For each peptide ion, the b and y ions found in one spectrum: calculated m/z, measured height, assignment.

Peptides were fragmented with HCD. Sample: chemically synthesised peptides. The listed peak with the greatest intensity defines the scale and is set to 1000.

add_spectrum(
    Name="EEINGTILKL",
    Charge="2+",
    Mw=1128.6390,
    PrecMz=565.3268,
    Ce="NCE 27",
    ions=[(758.477, 1000, "y7"), (260.197, 810, "y2"), (871.561, 600, "y8"), (644.434, 590, "y6"), (259.092, 550, "b2"), (373.281, 300, "y3"), (486.365, 190, "y4"), (132.102, 150, "y1"), (436.284, 140, "y8^2"), (587.413, 110, "y5"), (372.177, 80, "b3"), (757.373, 70, "b7"), (870.457, 60, "b8"), (644.289, 40, "b6"), (1000.604, 40, "y9"), (379.742, 30, "y7^2"), (486.219, 20, "b4"), (499.779, 20, "b9^2"), (998.552, 10, "b9")]
)

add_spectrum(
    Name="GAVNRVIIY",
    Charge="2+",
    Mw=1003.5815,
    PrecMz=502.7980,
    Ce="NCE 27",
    ions=[(710.431, 1000, "b7"), (823.515, 470, "b8"), (182.081, 430, "y1"), (295.165, 360, "y2"), (597.347, 210, "b6"), (777.462, 150, "y6"), (355.719, 110, "b7^2"), (299.177, 70, "b6^2"), (498.278, 70, "b5"), (876.530, 70, "y7"), (129.066, 20, "b2"), (228.134, 20, "b3"), (412.261, 20, "b8^2"), (663.419, 20, "y5")]
)

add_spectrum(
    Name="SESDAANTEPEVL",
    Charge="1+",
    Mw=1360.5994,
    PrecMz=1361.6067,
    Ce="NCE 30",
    ions=[(457.266, 1000, "y4"), (561.215, 460, "b6"), (490.178, 330, "b5"), (905.348, 270, "b9"), (776.306, 240, "b8"), (419.141, 140, "b4")]
)

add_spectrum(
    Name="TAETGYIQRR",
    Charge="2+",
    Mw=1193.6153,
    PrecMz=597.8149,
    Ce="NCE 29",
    ions=[(447.251, 1000, "y7^2"), (173.092, 420, "b2"), (175.119, 390, "y1"), (511.773, 230, "y8^2"), (1020.511, 230, "b9"), (302.135, 190, "b3"), (547.291, 170, "y9^2"), (792.448, 80, "y6"), (893.495, 80, "y7"), (403.182, 70, "b4"), (460.204, 70, "b5"), (396.727, 60, "y6^2"), (623.267, 50, "b6"), (459.279, 30, "y3"), (1022.538, 30, "y8"), (331.220, 20, "y2"), (368.217, 20, "y5^2"), (572.363, 20, "y4"), (735.426, 20, "y5")]
)

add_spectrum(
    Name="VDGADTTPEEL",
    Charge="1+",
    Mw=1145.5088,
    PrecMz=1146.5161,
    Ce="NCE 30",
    ions=[(487.240, 1000, "y4"), (588.288, 170, "y5"), (458.188, 140, "b5"), (660.284, 90, "b7"), (261.145, 60, "y2"), (272.124, 60, "b3"), (559.236, 60, "b6"), (132.102, 40, "y1"), (343.161, 40, "b4"), (390.187, 40, "y3"), (215.103, 30, "b2"), (886.379, 20, "b9"), (1015.421, 10, "b10")]
)

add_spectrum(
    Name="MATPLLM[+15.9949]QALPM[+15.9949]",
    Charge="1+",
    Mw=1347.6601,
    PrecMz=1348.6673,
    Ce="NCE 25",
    ions=[(1086.569, 1000, "b10"), (973.485, 610, "b9"), (263.106, 150, "y2"), (902.447, 140, "b8"), (1045.542, 110, "y9"), (774.389, 100, "b7"), (627.353, 90, "b6"), (376.190, 50, "y3"), (722.321, 40, "y6"), (514.269, 30, "b5"), (575.286, 30, "y5"), (1146.590, 30, "y10"), (835.405, 20, "y7"), (1183.621, 20, "b11")]
)

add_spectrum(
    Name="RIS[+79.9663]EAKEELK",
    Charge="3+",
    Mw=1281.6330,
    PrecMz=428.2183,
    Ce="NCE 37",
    ions=[(147.113, 1000, "y1"), (260.197, 780, "y2"), (518.282, 750, "y4"), (270.192, 700, "b2"), (646.377, 210, "y5"), (359.211, 170, "y6^2"), (389.239, 130, "y3"), (323.692, 100, "y5^2"), (717.414, 70, "y6"), (637.271, 60, "b5"), (566.233, 30, "b4")]
)

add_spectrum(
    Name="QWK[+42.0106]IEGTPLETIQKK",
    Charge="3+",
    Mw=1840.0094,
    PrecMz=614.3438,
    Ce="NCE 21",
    ions=[(678.890, 1000, "y12^2"), (622.348, 790, "y11^2"), (763.943, 460, "y13^2"), (478.792, 400, "y8^2"), (557.827, 240, "y10^2"), (956.578, 150, "y8"), (746.441, 100, "y6"), (315.145, 90, "b2"), (885.446, 70, "b7"), (856.983, 50, "y14^2"), (617.398, 40, "y5"), (147.113, 20, "y1"), (275.208, 20, "y2"), (485.251, 20, "b3"), (598.335, 20, "b4"), (784.399, 20, "b6"), (859.525, 20, "y7"), (243.129, 10, "b3^2")]
)